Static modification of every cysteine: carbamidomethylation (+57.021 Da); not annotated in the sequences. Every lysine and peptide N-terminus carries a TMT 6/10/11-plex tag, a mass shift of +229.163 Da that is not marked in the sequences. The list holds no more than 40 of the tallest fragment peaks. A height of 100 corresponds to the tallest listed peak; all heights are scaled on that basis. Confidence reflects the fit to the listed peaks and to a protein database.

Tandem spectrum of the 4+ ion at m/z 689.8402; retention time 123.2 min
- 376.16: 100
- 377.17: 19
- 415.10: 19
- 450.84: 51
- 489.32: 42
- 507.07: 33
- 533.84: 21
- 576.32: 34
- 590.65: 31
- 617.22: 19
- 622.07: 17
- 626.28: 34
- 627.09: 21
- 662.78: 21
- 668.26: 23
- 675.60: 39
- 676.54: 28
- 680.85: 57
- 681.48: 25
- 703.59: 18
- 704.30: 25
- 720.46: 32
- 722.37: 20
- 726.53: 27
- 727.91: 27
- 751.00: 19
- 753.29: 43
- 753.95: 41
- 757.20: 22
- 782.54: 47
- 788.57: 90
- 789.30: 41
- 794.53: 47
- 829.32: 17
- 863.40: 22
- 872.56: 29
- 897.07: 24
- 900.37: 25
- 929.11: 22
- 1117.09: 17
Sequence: EDLGGQALDDYVANTDNCSLK
Chance of being right: 99%
PTMs: only the fixed ones
Precursor error: -2.2 ppm
Explained intensity: 43%
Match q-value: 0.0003
Protein: GTPase IMAP family member 5 (GIMAP5, Q96F15)
Position in protein: 154-174
Measured neutral mass: 2755.332 Da
What each peak is:
mz,ion
376.16,y1
377.17,y1 iso1
489.32,y2
533.84,y7++
576.32,y3
622.07,b10++
626.28,b4-H2O or y9++
675.60,y10++
704.30,b11++
753.29,b12++
757.20,y11++
789.30,b13++
829.32,b6
863.40,y13-H2O++
872.56,y13++
900.37,b7
929.11,y14++

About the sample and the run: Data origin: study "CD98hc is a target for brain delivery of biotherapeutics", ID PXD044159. The material is from Homo sapiens. enzyme=trypsin. Spectra from Orbitrap Fusion, fragmentation method CID. Fragments were measured at unit resolution, so match them within 0.5 m/z.